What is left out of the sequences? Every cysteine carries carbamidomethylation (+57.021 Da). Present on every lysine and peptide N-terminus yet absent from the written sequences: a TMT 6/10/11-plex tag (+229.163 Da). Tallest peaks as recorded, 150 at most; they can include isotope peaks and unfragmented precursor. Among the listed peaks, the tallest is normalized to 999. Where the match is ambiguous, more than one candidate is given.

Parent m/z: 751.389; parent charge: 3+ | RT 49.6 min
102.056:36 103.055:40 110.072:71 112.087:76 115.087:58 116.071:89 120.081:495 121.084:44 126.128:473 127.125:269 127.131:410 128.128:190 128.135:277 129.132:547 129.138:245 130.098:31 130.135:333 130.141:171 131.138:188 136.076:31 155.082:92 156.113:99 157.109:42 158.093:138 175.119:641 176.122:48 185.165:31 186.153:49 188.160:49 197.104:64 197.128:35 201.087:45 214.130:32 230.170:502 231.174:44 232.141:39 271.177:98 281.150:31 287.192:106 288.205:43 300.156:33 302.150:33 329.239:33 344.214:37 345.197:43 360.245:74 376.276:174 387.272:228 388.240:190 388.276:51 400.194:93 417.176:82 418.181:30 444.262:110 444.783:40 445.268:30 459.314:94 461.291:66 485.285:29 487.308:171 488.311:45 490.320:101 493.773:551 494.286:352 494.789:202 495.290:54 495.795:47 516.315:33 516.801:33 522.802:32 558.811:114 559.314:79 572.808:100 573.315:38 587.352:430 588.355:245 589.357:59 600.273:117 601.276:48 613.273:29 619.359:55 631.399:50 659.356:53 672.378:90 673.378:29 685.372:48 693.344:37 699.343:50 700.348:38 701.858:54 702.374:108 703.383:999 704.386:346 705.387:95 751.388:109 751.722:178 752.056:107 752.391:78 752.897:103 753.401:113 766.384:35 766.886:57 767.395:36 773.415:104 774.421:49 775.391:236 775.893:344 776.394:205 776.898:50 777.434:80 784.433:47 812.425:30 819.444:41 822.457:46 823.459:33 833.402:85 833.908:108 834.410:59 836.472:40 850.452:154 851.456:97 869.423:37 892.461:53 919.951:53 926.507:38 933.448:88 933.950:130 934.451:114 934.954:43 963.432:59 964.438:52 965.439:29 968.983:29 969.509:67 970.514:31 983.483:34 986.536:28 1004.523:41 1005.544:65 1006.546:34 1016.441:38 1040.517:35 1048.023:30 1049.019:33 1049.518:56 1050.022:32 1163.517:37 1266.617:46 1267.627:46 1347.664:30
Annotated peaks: 175.119 [y1 +R], 288.205 [y2 +L], 387.272 [y3 +V], 516.315 [y4 +E], 587.352 [y5 +A], 702.374 [y6 +D], 773.415 [y7 +A], 986.536 [y9 +GR], 493.773 [y9++], 701.858 [y13++], 775.391 [y14++ +F], 287.192 [b1 +G], 388.240 [b2 +T], 487.308 [b3 +V], 703.383 [b5 +TD], 850.452 [b6 +F], 1004.523 [b8 +PG], 1266.617 [b10 +FD], 775.893 [b13++ +GRA], 833.402 [b14++ +D], 933.448 [b16++ +AE], 157.109 [y1-H2O], 158.093 [y1-NH3], 271.177 [y2-NH3], 969.509 [y9-NH3], 693.344 [y13-NH3++], 766.384 [y14-H2O++], 685.372 [b5-H2O], 766.886 [b13-H2O++], 360.245 [a2], 459.314 [a3], 822.457 [a6], 751.388 [parent+++], 155.082 [internal PG], 201.087 [internal AE], 214.130 [internal GR], 300.156 [internal AEV], 302.150 [internal FPG], 400.194 [internal DGRA], 417.176 [internal DFPG], 102.056 [E immonium], 112.087 [R-NH3 immonium], 120.081 [F immonium], 230.170 [tag ion], 126.128 [reporter ion], 127.125 [reporter ion], 127.131 [reporter ion], 128.128 [reporter ion], 128.135 [reporter ion], 129.132 [reporter ion], 129.138 [reporter ion], 130.135 [reporter ion], 130.141 [reporter ion], 131.138 [reporter ion], 121.084 [F immonium M+1], 176.122 [y1 M+1], 231.174 [tag ion M+1], 388.276 [y3 M+1], 418.181 [internal DFPG M+1], 488.311 [b3 M+1], 588.355 [y5 M+1], 589.357 [y5 M+2], 704.386 [b5 M+1], 705.387 [b5 M+2], 751.722 [parent+++ M+1], 752.056 [parent+++ M+2], 752.391 [parent+++ M+3], 774.421 [y7 M+1], 776.394 [b13++ M+1], 776.898 [b13++ M+2], 823.459 [a6 M+1], 833.908 [b14++ M+1], 834.410 [b14++ M+2], 851.456 [b6 M+1], 933.950 [b16++ M+1], 934.451 [b16++ M+2], 934.954 [b16++ M+3], 970.514 [y9-NH3 M+1], 1267.627 [b10 M+1]
Candidates, best first: {"GTVTDFPGFDGRADAEVLR": "99%"}
Elemental formula: C96[13C]4H155N26[15N]O32 | Monoisotopic mass: 2251.1436 Da | Share of listed intensity explained: 75% | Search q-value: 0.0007 | Species: Mus musculus | Residues the ladder does not order: T4-D5, P7-G8, F9-D10, G11-R12

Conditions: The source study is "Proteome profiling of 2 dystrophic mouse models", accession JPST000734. Species sampled: Mus musculus. Recorded for this sample: strain: C57BL/6 background; material: tibialis anterior muscle; health: mixed: healthy and Duchenne muscular dystrophy models; time: 16 weeks of age; multiplexed genotypes: wild type, mdx, mdx52 (3 mice each); fraction: IEF fraction 25. enzyme=trypsin. Spectra were recorded on Q Exactive using HCD fragmentation.